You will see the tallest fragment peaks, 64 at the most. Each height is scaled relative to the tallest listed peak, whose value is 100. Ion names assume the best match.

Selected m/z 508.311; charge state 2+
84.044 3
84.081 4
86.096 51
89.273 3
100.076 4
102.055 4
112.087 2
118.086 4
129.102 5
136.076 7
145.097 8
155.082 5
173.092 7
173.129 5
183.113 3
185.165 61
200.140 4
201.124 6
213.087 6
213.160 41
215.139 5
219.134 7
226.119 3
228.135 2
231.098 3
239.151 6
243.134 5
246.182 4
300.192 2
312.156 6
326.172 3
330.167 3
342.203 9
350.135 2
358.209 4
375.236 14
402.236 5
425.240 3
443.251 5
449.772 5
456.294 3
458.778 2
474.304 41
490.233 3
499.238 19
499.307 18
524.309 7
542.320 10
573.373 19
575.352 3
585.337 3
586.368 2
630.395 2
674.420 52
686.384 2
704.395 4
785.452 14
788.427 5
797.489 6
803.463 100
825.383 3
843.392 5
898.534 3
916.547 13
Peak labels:
- imm. E-H2O, 84.044
- imm. L/I, 86.096
- y1-H2O, 100.076
- imm. E, 102.055
- imm. R-NH3, 112.087
- y1, 118.086
- a2, 185.165
- y2-H2O, 201.124
- ET-H2O internal, 213.087
- b2, 213.160
- LE-CO internal, 215.139
- y2, 219.134
- ET internal, 231.098
- LE internal, 243.134
- TVV internal, 300.192
- ETV-H2O internal, 312.156
- ETV internal, 330.167
- b3, 342.203
- y3-NH3, 358.209
- y3, 375.236
- y7++, 402.236
- b4-H2O, 425.240
- b4, 443.251
- b8++, 449.772
- y4-H2O, 456.294
- y8++, 458.778
- y4, 474.304
- prec-H2O++, 499.307
- b5-H2O, 524.309
- b5, 542.320
- y5, 573.373
- y6, 674.420
- y7-H2O, 785.452
- b7, 797.489
- y7, 803.463
- b8, 898.534
- y8, 916.547
Peptide: VLETVVRTV
Confidence: confident
Alternative assignments: none in contention
PTMs: none; Elemental formula: C45H82N12O14; Matched intensity: 82%; Backbone bonds with an ion: 8 of 8; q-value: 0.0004; Protein match: Tetratricopeptide repeat protein 21B (TTC21B, Q7Z4L5); Protein's organism: Homo sapiens; Observed mass: 1014.607 Da

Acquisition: The sample was obtained from Homo sapiens. Recorded for this sample: run type: fraction series; strain: SK-N-MC expressing HLA-A*02:01; material: cells; health: Ewing sarcoma; treatment: interferon gamma; dose: 100 IU/mL; time: 24 h; extract: HLA class I peptides (bb7.2 immunoprecipitation); fraction: 7. Protease digestion: not performed. Which instrument and fragmentation? Orbitrap Fusion and HCD.